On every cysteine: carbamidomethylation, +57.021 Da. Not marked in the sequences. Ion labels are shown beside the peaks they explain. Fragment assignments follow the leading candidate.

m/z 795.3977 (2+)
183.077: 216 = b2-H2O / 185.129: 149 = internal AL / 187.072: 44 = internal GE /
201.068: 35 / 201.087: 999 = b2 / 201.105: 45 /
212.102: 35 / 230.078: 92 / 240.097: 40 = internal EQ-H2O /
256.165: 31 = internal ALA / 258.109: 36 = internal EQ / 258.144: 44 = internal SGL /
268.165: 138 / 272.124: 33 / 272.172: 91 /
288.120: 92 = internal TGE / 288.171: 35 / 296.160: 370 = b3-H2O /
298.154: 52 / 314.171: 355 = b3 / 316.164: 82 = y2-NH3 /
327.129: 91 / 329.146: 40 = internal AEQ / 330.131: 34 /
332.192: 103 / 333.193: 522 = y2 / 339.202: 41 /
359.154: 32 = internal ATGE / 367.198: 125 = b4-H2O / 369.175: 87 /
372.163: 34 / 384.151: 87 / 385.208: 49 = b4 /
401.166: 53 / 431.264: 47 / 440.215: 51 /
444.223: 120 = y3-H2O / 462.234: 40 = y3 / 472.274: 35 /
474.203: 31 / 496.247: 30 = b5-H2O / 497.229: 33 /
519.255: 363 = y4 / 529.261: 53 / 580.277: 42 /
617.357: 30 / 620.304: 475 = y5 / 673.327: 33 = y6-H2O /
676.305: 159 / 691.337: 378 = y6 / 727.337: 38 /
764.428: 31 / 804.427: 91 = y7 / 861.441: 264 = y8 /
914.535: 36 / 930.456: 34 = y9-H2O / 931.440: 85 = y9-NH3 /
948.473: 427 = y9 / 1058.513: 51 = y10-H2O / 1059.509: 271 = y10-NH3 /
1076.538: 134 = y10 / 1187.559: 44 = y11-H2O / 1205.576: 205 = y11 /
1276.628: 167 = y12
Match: EALAEQSGLATGEWK
Reliability: firm
Chemical formula: C69H108N18O25
Monoisotopic mass: 1588.7733 Da
Share of listed intensity explained: 79%
Bond coverage: 12 of 14
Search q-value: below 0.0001
Protein's organism: Leishmania mexicana
Neutral mass: 1588.781 Da

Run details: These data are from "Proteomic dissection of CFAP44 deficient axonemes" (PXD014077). Material from Leishmania mexicana MHOM/GT/2001/U1103 was analysed. Experimental condition: strain: MHOM/GT/2001/U1103 Cas9 T7; material: flagellar skeletons (axonemes) of promastigotes; genotype: parental (Cas9 T7); extract: detergent- and salt-insoluble flagellar skeleton fraction. For digestion, trypsin was used. Fragment spectra were generated by HCD and measured on Q Exactive.